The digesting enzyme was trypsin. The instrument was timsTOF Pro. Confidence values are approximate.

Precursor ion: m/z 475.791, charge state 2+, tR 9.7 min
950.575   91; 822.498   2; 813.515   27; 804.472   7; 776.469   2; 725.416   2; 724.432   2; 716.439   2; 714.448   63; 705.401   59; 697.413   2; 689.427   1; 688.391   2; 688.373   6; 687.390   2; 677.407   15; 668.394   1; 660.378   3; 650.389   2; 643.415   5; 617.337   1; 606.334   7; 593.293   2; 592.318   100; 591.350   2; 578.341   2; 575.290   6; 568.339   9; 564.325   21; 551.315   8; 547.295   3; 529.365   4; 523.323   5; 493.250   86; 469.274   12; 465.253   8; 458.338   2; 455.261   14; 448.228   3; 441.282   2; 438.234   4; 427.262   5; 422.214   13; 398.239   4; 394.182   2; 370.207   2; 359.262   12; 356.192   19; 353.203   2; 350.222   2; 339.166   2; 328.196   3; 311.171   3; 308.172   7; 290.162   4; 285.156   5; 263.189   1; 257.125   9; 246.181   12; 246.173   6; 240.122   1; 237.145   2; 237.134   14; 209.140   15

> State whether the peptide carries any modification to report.
Negative.

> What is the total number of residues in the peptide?
9 residues long.

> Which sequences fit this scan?
HVANAVLVK
Confidence in the match: 99%

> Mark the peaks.
b6: 592.318
precursor: 950.575
b5: 493.250
y7: 714.448
b7: 705.401
y8: 813.515
a6: 564.325
internal VANA: 356.192
a2: 209.140
a7: 677.407
b2: 237.134
b4: 422.214
y2: 246.181
y3: 359.262
internal ANA: 257.125
a5: 465.253
b8: 804.472
b3: 308.172
b6-NH3: 575.290
b7-NH3: 688.373
y6: 643.415
internal VAN: 285.156
y5: 529.365
internal NAVL: 398.239
b3-H2O: 290.162
y7-NH3: 697.413
b7(2+): 353.203
b7-H2O: 687.390
y4: 458.338